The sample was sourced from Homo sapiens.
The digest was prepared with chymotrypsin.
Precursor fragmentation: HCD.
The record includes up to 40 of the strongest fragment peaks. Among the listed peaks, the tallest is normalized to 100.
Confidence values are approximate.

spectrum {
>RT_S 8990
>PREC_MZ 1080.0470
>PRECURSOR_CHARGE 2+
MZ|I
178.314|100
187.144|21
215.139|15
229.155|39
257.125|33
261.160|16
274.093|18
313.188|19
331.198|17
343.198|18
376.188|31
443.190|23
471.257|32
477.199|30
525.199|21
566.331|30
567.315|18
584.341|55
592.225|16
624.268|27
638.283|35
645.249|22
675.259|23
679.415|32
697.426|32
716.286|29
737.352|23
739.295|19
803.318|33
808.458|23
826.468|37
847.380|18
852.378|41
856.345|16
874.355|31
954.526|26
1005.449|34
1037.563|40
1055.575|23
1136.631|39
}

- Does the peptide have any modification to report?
  Nope.

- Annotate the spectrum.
  331.198 = y3, 847.380 = y8, 1005.449 = y10, 215.139 = b2, 343.198 = b3, 471.257 = b4, 584.341 = b5, 697.426 = b6, 826.468 = b7, 954.526 = b8, 1055.575 = b9, 313.188 = y3-H2O, 566.331 = b5-H2O, 567.315 = b5-NH3, 679.415 = b6-H2O, 808.458 = b7-H2O, 1037.563 = b9-H2O, 1136.631 = b10-H2O, 187.144 = a2, 257.125 = internal QQ, 443.190 = internal ADQQ

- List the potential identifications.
  TIQQLLEQTVSASDADQQAL (0.99)

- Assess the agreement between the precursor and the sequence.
  Calc. m/z 1080.0450, error +1.9 ppm.